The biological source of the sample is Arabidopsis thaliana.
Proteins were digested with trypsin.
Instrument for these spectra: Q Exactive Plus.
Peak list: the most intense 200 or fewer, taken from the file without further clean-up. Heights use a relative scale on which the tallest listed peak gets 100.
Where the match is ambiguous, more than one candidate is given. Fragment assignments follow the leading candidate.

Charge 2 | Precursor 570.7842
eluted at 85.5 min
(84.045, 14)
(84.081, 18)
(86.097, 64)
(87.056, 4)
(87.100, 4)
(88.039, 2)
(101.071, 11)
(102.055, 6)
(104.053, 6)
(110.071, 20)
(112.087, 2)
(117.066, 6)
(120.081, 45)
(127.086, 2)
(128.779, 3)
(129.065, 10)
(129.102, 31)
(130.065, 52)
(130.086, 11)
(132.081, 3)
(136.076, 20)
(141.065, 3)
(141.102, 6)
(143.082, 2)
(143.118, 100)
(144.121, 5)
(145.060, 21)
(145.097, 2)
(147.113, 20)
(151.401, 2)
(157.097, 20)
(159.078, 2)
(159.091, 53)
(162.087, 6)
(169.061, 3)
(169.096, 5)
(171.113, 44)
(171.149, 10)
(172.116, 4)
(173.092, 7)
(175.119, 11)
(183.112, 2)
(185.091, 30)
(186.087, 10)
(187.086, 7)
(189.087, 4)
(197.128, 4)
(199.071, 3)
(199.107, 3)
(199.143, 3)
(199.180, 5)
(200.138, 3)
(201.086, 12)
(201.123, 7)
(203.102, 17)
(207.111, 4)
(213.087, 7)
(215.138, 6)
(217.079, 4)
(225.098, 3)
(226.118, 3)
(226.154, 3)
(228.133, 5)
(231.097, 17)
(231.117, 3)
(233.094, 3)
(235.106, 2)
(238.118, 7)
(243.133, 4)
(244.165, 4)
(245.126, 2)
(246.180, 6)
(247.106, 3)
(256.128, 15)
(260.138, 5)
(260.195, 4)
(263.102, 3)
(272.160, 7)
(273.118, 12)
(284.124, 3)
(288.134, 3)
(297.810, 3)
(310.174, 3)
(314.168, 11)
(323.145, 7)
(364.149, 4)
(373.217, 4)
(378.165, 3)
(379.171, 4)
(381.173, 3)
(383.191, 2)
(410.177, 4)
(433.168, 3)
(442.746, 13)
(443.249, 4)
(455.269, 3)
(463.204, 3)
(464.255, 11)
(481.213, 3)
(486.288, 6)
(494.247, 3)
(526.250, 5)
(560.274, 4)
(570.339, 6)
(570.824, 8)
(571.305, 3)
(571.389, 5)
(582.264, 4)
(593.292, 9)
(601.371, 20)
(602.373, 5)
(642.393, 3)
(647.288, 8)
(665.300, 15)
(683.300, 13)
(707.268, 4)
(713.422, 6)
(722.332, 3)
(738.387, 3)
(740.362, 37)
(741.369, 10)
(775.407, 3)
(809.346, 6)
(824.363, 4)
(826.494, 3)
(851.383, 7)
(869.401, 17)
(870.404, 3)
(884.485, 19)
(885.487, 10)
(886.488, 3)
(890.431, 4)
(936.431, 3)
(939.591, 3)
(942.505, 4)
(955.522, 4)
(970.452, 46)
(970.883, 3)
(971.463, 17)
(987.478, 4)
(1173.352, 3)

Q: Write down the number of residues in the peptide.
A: 10 amino acid residues.

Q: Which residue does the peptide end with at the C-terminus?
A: K (lysine).

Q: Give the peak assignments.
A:
ion	m/z
y1 +K	147.113
y2 +V	246.180
y4 +SM	464.255
y5 +E	593.292
y6 +F	740.362
y7 +E	869.401
y8 +T	970.452
b2 +AV	171.113
b3 +T	272.160
y1-H2O	129.102
y1-NH3	130.086
b4-H2O	383.191
a2	143.118
a3	244.165
int(FES)	364.149
int(TEF)	378.165
imm E-H2O	84.045
imm K-NH3	84.081
imm E	102.055
imm M	104.053
imm F	120.081
a2 iso1	144.121
b2 iso1	172.116
y6 iso1	741.369
y7 iso1	870.404
y8 iso1	971.463

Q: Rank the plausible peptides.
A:
1. AVTEFESMVK (confidence 0.99)

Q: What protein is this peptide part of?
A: WIT1/2 N-terminal helical bundle domain-containing protein (AXX17_At2g28560, A0A178VW20), residues 1231 to 1240; the same sequence is also encoded elsewhere (other genes: 4).